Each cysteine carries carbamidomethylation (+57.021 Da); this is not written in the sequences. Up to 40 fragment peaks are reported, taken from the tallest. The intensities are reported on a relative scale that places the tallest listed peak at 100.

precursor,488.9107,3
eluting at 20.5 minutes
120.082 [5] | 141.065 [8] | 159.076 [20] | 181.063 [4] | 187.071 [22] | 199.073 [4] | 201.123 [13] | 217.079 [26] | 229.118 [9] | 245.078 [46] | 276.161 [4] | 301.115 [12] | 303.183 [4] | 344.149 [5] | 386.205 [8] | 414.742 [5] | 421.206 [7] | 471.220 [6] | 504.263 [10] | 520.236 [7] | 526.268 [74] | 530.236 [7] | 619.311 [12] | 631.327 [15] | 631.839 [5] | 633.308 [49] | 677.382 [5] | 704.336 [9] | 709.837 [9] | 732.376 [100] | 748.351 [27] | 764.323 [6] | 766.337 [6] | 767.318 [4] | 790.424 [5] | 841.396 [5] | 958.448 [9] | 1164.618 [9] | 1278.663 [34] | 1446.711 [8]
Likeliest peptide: GENLPIHGDGSNVR
Posterior probability: 0.90
PTMs: none
Precursor error: -1.0 ppm
Bonds covered: 5 of 13
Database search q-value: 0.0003
Peak assignments:
- 159.076: a2
- 187.071: b2
- 301.115: b3
- 421.206: y8 2+
- 526.268: y10 2+
- 631.327: y12-NH3 2+
- 704.336: y7
- 841.396: y8
- 1164.618: y11
- 1278.663: y12

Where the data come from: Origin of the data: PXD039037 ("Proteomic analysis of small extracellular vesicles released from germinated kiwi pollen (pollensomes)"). Biological source: Actinidia chinensis. Conditions of this sample: material: extracellular vesicles from pollen; treatment: germinated pollen; medium: germination medium (10% sucrose, boric acid, calcium nitrate). The peptides result from digestion with trypsin. Instrument: TripleTOF 6600.